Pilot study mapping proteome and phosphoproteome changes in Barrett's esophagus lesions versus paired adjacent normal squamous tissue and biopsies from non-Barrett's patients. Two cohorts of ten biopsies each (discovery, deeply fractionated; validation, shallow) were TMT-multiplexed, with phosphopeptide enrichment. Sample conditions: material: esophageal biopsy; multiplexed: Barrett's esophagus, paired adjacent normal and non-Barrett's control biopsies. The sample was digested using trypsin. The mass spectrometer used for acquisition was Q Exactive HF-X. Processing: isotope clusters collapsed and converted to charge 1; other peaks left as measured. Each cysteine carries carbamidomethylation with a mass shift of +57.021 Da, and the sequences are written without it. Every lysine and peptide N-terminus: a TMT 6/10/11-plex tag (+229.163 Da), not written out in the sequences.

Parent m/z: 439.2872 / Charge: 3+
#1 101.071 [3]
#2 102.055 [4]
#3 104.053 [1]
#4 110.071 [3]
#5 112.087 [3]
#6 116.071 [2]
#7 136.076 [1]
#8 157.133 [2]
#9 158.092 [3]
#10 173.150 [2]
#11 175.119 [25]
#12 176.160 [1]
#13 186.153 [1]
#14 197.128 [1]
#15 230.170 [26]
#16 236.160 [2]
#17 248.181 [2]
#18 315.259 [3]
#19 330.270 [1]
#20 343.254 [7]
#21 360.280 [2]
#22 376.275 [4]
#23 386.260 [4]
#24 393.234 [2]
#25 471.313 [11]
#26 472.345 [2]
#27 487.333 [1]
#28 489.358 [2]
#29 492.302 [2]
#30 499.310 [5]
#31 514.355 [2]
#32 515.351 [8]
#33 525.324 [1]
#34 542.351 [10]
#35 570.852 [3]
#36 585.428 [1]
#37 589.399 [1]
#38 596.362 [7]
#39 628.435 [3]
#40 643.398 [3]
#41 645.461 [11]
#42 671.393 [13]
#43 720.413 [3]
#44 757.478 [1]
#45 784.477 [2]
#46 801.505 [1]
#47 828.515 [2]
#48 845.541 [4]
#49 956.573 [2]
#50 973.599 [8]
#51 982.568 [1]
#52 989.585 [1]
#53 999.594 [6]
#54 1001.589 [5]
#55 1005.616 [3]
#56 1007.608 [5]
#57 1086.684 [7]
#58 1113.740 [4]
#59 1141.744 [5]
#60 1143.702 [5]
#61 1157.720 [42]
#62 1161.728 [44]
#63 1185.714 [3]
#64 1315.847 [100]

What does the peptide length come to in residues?
It contains 7 residues.

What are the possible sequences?
LQAEIKR (high, 99%)

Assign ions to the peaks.
101.07 is imm Q | 102.06 is imm E | 112.09 is imm R-17 | 158.09 is y1-17 | 175.12 is y1 | 230.17 is whole tag | 315.26 is a1 | 343.25 is b1 | 471.31 is b2 | 514.36 is a3 | 515.35 is y2-17 | 525.32 is b3-17 | 542.35 is b3 | 628.44 is y3-17 | 643.40 is a4 | 645.46 is y3 | 671.39 is b4 | 757.48 is y4-17 | 784.48 is b5 | 828.52 is y5-17 | 845.54 is y5 | 956.57 is y6-17 | 973.60 is y6 | 1113.74 is a6 | 1141.74 is b6 | 1315.85 is p

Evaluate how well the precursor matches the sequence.
The expected m/z is 439.2869, making the error +0.6 ppm.